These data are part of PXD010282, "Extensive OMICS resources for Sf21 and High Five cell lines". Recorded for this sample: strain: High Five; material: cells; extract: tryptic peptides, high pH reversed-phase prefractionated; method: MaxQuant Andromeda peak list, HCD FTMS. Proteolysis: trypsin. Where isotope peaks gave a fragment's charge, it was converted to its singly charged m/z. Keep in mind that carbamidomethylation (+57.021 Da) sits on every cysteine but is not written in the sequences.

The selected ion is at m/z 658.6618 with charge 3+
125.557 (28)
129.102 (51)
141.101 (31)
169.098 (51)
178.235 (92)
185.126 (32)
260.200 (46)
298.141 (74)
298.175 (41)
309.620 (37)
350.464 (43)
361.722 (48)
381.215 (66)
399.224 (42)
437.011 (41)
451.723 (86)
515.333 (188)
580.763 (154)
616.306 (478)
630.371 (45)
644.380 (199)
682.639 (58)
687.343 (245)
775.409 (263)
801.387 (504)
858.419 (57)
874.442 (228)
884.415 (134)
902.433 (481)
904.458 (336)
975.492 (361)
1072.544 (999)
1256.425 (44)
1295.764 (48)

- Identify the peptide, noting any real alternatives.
  #1 RVSASDANTPAEMELLNR - 99%

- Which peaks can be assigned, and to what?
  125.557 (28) [?]
129.102 (51) [?]
141.101 (31) [internal-PA-CO]
169.098 (51) [internal-PA]
178.235 (92) [?]
185.126 (32) [?]
260.200 (46) [?]
298.141 (74) [internal-PAE]
298.175 (41) [?]
309.620 (37) [?]
350.464 (43) [?]
361.722 (48) [?]
381.215 (66) [?]
399.224 (42) [?]
437.011 (41) [?]
451.723 (86) [b_9²⁺]
515.333 (188) [y_4]
580.763 (154) [?]
616.306 (478) [b_6]
630.371 (45) [?]
644.380 (199) [y_5]
682.639 (58) [?]
687.343 (245) [b_7]
775.409 (263) [y_6]
801.387 (504) [b_8]
858.419 (57) [?]
874.442 (228) [a_9]
884.415 (134) [b_9-H2O]
902.433 (481) [b_9]
904.458 (336) [y_7]
975.492 (361) [y_8]
1072.544 (999) [y_9]
1256.425 (44) [?]
1295.764 (48) [?]

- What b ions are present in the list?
  b6, b7, b8 and b9.

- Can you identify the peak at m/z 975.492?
  m/z 975.492 is identified as y_8, representing the last 8 residues (AEMELLNR), charge 1+.

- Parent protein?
  SFRICE_000617 (SFRICE_000617, A0A2H1V105, Spodoptera frugiperda), residues 209 to 226; it is shared, with other genes numbering 3.

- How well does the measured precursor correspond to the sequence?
  Expected m/z 658.6618; deviation 0.0 ppm.